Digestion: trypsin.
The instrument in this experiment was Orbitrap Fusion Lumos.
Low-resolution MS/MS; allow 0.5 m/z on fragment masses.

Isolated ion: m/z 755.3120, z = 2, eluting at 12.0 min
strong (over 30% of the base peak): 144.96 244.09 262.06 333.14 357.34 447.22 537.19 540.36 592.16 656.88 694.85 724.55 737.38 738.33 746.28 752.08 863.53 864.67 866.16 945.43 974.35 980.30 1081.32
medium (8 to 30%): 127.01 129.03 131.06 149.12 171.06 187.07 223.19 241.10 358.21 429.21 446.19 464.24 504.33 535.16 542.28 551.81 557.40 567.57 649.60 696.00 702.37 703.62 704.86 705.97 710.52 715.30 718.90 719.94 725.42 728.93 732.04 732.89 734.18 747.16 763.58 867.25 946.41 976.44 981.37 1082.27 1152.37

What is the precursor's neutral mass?
Take the m/z, subtract 1.00728, multiply what remains by 2, and you get 1508.609 Da.

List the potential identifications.
DQNATNNGC[Carbamidomethyl]AMASR
Match probability: 99%

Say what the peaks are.
262.06 = y2; 333.14 = y3; 464.24 = y4; 535.16 = y5; 752.08 = y7; 866.16 = y8; 980.30 = y9; 1081.32 = y10; 1152.37 = y11; 244.09 = b2; 429.21 = b4; 446.19 = y4-H2O; 734.18 = y7-H2O; 746.28 = p-H2O++; 867.25 = y8 M+1; 981.37 = y9 M+1; 1082.27 = y10 M+1